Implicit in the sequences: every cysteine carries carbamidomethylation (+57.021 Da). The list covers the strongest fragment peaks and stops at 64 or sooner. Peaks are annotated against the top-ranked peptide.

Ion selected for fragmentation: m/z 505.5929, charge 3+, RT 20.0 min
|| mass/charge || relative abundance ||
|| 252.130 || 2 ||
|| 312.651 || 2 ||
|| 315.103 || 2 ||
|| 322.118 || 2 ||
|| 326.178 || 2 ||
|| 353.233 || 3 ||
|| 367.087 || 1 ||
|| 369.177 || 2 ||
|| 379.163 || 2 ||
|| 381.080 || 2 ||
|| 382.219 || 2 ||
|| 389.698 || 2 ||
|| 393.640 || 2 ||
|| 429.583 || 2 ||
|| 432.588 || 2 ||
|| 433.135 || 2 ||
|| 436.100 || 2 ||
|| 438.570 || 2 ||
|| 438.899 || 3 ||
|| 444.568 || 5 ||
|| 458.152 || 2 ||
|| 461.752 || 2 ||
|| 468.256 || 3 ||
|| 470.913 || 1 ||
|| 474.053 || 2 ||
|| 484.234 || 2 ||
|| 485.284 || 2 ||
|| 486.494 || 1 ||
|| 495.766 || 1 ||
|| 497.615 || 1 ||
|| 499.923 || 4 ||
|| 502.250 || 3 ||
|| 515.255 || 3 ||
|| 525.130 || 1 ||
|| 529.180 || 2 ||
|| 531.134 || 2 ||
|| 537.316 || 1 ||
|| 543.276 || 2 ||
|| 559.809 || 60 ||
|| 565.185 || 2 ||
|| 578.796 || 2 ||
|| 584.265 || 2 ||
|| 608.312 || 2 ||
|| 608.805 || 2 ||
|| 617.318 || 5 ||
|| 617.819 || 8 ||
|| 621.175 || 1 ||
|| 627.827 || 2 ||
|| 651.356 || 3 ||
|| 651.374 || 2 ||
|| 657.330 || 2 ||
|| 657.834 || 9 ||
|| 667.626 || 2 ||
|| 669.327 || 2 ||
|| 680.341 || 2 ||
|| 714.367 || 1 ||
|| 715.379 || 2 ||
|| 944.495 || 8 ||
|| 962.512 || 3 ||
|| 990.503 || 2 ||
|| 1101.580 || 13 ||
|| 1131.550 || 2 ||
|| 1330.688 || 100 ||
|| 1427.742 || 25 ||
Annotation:
326.178,y5++
353.233,int. PVR
379.163,b4-H2O
461.752,y7++
468.256,int. DPVR
499.923,precursor-NH3+++
537.316,y4
559.809,y9++
608.312,y10-H2O++
608.805,y10-NH3++
617.318,y10++
651.356,y5
657.330,y11-NH3++
680.341,int. PDPVRD
714.367,y12++
1101.580,y9-NH3
1330.688,y11
1427.742,y12
Top hit: SPPDPVRDNSFKR
Confidence: 99%
Mods: none
Chemical formula: C65H103N21O21
Monoisotopic mass: 1513.7637 Da
Mass error: -4.5 ppm
Explained intensity: 68%
Bonds covered: 7 of 12
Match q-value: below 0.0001
Protein: RNA polymerase EcfG family sigma factor sigT (sigT, A0A0H3CDS0)
Species: Caulobacter vibrioides
Observed mass: 1513.757 Da
Residues the ladder does not order: P5-V6, R7-D8, S10-R13

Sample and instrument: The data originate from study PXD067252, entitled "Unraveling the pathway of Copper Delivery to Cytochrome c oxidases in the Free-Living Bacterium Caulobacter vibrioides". Organism: Caulobacter vibrioides NA1000. Sample conditions: strain: NA1000; material: whole cells. The protein sample was treated with trypsin for digestion. Instrument | timsTOF Pro.